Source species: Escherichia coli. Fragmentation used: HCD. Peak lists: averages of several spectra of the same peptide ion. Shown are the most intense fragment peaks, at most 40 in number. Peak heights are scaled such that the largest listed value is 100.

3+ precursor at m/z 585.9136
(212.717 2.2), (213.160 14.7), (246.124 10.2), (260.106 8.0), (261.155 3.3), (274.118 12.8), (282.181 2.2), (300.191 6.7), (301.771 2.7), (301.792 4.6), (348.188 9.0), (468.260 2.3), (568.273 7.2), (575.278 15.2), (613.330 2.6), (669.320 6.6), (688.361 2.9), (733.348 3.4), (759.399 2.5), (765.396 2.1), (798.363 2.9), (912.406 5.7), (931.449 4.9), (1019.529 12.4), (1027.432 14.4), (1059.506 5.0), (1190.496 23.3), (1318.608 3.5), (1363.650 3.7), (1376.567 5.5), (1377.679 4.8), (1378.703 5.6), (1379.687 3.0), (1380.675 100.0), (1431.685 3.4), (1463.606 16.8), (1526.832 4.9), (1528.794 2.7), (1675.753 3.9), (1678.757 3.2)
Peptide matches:
1. LVSWY(+79.97)DNETGYSNK | 0.50
2. LVS(+79.97)WYDNETGYSNK | 0.50
Protein: Glyceraldehyde-3-phosphate dehydrogenase A (gapA, P0A9B2)
Peak labels, taking the likeliest candidate: 213.160 = b2+, 261.155 = y2+, 282.181 = b3-H2O+, 300.191 = b3+, 348.188 = y3+, 468.260 = b4-H2O+, 568.273 = y5+, 669.320 = y6+, 798.363 = y7+, 912.406 = y8+, 1027.432 = y9+